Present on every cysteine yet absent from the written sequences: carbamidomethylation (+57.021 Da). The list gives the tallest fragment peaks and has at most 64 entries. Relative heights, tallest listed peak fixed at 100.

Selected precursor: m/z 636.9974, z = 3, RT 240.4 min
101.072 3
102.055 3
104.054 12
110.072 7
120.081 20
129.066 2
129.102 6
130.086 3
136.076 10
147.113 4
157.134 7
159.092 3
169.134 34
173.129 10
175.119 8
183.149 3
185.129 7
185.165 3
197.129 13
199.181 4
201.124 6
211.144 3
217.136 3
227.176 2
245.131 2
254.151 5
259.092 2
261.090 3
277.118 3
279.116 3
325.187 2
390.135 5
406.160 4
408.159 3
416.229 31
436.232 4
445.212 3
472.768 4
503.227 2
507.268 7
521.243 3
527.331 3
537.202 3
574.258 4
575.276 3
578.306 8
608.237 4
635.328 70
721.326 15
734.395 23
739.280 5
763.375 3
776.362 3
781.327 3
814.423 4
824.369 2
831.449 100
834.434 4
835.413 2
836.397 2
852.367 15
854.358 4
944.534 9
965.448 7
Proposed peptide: LAMQ(deam)EFMILPVGAANFR
Match probability: 0.99
Next best: none close
Formula: C87H137N21O23S2
Precursor error: +3.5 ppm
Backbone bonds with an ion: 13 of 16
Taxon: Homo sapiens
Neutral mass: 1907.970 Da
Order not fixed by the main ion series: L1-A2, M3-Q4, N15-F16
Ions assigned:
  101.072 GA-CO internal
  102.055 imm E
  104.054 imm M
  120.081 imm F
  129.066 GA internal
  157.134 a2
  169.134 PV-CO internal
  175.119 y1
  183.149 LP-CO internal
  185.129 b2
  197.129 PV internal
  199.181 IL-CO internal
  211.144 LP internal
  217.136 MI-CO internal
  227.176 IL internal
  245.131 MI internal
  254.151 PVG internal
  259.092 Q(deam)E internal
  261.090 MQ(deam) internal
  277.118 EF internal
  279.116 FM internal
  325.187 PVGA internal
  390.135 MQ(deam)E internal
  406.160 Q(deam)EF internal
  408.159 EFM internal
  416.229 y8++
  436.232 y3
  445.212 b4
  472.768 y9++
  507.268 y4
  521.243 EFMI internal
  537.202 MQ(deam)EF internal
  574.258 b5
  578.306 y5
  635.328 y6
  721.326 b6
  734.395 y7
  814.423 y8-NH3
  824.369 a7
  831.449 y8
  852.367 b7
  944.534 y9
  965.448 b8

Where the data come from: Source organism: Homo sapiens. Experimental condition: material: cells; extract: HLA class I bound peptides (immunoprecipitation); fraction: SCX fraction 3. Fragmentation technique: HCD.